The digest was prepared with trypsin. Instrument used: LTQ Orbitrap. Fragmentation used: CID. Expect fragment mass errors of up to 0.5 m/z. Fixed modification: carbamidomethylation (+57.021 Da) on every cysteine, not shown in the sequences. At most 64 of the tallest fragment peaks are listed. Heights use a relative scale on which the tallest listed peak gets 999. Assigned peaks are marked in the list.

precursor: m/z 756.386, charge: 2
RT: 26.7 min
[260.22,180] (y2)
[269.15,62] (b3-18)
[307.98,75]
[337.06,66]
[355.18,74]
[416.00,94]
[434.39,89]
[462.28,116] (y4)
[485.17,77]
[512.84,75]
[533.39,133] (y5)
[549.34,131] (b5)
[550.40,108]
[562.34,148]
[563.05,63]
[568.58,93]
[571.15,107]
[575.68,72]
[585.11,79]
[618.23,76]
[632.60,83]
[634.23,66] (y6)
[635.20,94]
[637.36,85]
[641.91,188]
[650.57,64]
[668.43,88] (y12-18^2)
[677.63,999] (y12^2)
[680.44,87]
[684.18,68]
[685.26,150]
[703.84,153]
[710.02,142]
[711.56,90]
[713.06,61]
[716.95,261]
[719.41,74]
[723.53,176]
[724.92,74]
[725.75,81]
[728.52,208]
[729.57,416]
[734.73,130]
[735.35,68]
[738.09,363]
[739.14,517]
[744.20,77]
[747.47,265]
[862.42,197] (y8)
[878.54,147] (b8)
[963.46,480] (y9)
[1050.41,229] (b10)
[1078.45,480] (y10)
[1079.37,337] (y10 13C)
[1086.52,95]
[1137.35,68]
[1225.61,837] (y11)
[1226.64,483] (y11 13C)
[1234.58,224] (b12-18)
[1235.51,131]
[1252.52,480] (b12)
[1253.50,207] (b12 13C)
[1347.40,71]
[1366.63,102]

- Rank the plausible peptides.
  GTKFDTDLTASDLK, very high

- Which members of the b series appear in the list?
  b5, b8, b10 and b12.